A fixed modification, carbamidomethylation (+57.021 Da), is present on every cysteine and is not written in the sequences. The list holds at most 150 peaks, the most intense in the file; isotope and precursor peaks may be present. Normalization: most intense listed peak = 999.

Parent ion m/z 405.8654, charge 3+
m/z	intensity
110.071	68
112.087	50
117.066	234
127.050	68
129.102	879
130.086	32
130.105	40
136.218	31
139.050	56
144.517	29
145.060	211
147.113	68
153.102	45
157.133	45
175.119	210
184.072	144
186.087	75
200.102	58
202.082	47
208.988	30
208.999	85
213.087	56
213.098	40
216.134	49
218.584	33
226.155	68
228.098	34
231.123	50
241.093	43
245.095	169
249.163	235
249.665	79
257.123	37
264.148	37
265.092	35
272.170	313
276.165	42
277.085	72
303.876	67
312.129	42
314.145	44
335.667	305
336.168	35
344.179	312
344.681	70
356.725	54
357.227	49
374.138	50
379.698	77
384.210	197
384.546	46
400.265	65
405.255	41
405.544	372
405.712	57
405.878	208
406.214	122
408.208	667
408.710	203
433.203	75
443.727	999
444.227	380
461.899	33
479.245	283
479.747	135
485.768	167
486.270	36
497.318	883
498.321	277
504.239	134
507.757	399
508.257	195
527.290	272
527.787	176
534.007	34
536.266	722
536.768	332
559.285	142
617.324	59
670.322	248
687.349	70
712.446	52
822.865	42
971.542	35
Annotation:
mz,ion
175.119,y1 +R
687.349,y6
344.179,y6²⁺
379.698,y7²⁺ +A
408.208,y8²⁺ +G
443.727,y9²⁺ +A
479.245,y10²⁺ +A
507.757,y11²⁺ +G
536.266,y12²⁺ +G
145.060,b2 +GS
202.082,b3 +G
670.322,y6-NH3
335.667,y6-NH3²⁺
127.050,b2-H2O
184.072,b3-H2O
241.093,b4-H2O
312.129,b5-H2O
117.066,a2
186.087,int(GGA)
200.102,int(GAA)
257.123,int(GGAA)
112.087,imm R-NH3
336.168,y6-NH3²⁺ 13C
344.681,y6²⁺ 13C
408.710,y8²⁺ 13C
444.227,y9²⁺ 13C
479.747,y10²⁺ 13C
508.257,y11²⁺ 13C
536.768,y12²⁺ 13C
Shortlist:
#1 GSGGAAGAP[Oxidation]GERGR (confidence 0.70)
#2 something unlisted (confidence 0.30)
Observed mass: 1214.574 Da

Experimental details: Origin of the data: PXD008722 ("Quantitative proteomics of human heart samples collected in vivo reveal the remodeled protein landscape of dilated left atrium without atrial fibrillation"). The sample originates from Homo sapiens. Sample details: material: right atrium biopsy; clinical group: mitral valve regurgitation; fraction: 3. Peptides were produced with trypsin as the protease. Instrument and fragmentation method: Q Exactive, HCD.